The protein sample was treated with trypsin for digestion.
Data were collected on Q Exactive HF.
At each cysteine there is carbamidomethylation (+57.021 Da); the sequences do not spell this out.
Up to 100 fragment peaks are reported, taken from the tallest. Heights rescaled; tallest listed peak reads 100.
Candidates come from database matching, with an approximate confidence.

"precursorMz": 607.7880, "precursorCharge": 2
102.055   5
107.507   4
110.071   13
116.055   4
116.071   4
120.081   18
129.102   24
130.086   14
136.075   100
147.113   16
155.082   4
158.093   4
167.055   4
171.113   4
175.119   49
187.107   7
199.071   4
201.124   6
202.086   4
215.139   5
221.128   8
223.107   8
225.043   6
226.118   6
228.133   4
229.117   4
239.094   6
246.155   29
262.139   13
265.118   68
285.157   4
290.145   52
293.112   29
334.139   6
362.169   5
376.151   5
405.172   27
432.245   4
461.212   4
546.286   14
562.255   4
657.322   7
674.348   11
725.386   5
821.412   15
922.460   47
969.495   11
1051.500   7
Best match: YETFQNAVDK
P(correct): 99%
Lower-ranked matches: nothing close
Modifications: none; Calculated mass: 1213.5615 Da; Matched intensity: 58%; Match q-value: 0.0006; Protein match: carbonic anhydrase (CA2, C0IX24); Location: 146-155; Observed mass: 1213.561 Da; Stretches of unproven order: A7-V8
Assignments:
ion	m/z
immonium Y	136.075
a2	265.118
y8	922.460
b2	293.112
y1-18	129.102
immonium F	120.081
y1	147.113
y7	821.412
y1-17	130.086
y5	546.286
y2	262.139
y6	674.348
y9	1051.500
y6-17	657.322
b3-18	376.151
immonium E	102.055
FQNA internal	461.212
NAV internal	285.157
y4	432.245
AV internal	171.113